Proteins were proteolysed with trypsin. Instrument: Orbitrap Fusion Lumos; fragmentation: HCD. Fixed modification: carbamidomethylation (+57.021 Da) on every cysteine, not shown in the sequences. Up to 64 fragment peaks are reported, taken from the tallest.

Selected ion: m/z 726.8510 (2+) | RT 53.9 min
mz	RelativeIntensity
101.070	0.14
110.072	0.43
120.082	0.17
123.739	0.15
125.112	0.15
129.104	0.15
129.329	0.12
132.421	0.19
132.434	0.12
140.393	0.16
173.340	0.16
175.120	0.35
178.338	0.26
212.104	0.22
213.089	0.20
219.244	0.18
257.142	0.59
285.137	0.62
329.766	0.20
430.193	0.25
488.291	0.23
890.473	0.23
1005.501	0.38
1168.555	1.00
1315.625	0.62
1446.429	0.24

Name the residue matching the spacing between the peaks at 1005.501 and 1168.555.
Gap: 163.054 | Match: tyrosine (Y) | Residue mass: 163.063

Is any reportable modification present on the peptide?
No modification to report.

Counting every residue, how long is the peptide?
12 residues in total.

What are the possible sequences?
HFYDSSLDVVDR, firm, 99%

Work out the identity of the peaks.
110.072,H immonium
120.082,F immonium
175.120,y1+
257.142,a2+
285.137,b2+
430.193,b3-H2O+
488.291,y4+
1005.501,y9+
1168.555,y10+
1315.625,y11+